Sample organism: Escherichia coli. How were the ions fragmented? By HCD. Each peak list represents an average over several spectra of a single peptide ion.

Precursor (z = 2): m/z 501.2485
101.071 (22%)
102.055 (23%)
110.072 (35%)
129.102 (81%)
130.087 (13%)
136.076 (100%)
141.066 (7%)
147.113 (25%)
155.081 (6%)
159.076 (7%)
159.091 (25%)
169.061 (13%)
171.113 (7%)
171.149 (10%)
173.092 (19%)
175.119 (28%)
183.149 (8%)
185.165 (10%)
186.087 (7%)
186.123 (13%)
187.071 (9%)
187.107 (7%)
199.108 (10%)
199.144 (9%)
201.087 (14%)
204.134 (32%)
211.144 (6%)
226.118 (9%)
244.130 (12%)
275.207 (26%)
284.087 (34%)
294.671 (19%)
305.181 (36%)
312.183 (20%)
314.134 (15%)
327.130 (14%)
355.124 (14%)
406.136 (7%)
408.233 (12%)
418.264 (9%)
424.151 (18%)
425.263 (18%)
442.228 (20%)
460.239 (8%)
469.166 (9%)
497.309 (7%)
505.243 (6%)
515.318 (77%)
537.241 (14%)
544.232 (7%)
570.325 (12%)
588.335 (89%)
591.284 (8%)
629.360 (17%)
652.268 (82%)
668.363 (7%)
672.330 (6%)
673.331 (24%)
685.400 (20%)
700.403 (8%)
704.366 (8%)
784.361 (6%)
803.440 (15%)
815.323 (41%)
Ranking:
* EGDANPLTGK	99%
Elemental formula: C41H68N12O17 | Monoisotopic mass: 1000.4825 Da | Share of listed intensity explained: 33% | Backbone bonds with an ion: 8 of 9 | Protein's organism: Escherichia coli
Assignments:
147.11 → y1
204.13 → y2
305.18 → y3
418.26 → y4
515.32 → y5
629.36 → y6
700.40 → y7
187.07 → b2
129.10 → y1-H2O
130.09 → y1-NH3
186.12 → y2-H2O
187.11 → y2-NH3
497.31 → y5-H2O
169.06 → b2-H2O
284.09 → b3-H2O
355.12 → b4-H2O
469.17 → b5-H2O
102.06 → a1
159.08 → a2